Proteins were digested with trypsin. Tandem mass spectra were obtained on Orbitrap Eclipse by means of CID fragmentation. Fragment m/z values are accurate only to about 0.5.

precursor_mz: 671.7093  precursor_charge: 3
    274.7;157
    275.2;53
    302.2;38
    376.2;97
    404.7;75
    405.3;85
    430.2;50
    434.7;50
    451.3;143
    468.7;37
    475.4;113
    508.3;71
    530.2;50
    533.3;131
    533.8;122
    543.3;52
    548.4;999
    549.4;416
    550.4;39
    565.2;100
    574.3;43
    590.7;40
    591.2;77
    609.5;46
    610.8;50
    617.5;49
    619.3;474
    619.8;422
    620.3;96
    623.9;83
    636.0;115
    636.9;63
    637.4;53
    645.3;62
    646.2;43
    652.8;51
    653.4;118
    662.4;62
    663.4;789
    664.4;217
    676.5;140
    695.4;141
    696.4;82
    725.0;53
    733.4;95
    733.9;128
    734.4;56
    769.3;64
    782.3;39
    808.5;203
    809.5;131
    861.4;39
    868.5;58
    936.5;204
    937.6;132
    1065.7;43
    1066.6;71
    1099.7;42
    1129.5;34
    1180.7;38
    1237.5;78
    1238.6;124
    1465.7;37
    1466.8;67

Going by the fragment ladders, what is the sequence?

The precursor sits at m/z 671.7093 with charge 3+, so the neutral mass is 2012.106 Da.

y ions, from the C-terminus, starting at water plus a proton (19.018):
y1 451.3: +432.3 = K(+304.21)
y2 548.4: +97.1 = P
y3 663.4: +115.0 = D
Going from the last y ion to the whole peptide (MH+): 1349.7 = residues left unassigned

From the N-terminus, the b series, with one proton (1.007) as its origin:
b1 376.2: +375.2 = A with the terminal +304.21
b2 475.4: +99.2 = V
b4 695.4: +220.0 = a gap, perhaps G + Y
b5 808.5: +113.1 = L/I
b6 936.5: +128.0 = Q
b7 1065.7: +129.2 = E
b8 1180.7: +115.0 = D
b9 1237.5: +56.8 = G
b11 1465.7: +228.2 = a gap, perhaps D + L/I, or E + V, or M + P, or N + N
How far from the last b ion to MH+ minus water? 529.4 = a gap, perhaps K(+304.21) + P

From b 1237.5, y 663.4 and the neutral mass: 113.2 = L/I

These steps get as far as (tmtpro)-AV<220.0>LQEDGLDPK(tmtpro), leaving the gaps open. I and L are not distinguished.

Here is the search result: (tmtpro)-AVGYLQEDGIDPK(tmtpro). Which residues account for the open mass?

Gap 220.0 -> GY (220.085)
Peptide mass: 2012.108 Da (calculated).

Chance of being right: 99%
Fragment ions:
  274.7 y2++
  376.2 b1+
  451.3 y1+
  475.4 b2+
  533.3 b7++
  548.4 y2+
  549.4 y2+ isotope
  590.7 b8++
  619.3 b9++
  645.3 y3-H2O+
  663.4 y3+
  664.4 y3+ isotope
  695.4 b4+
  696.4 b4+ isotope
  733.9 b11++
  808.5 b5+
  809.5 b5+ isotope
  936.5 b6+
  937.6 b6+ isotope
  1065.7 b7+
  1180.7 b8+
  1237.5 b9+
  1465.7 b11+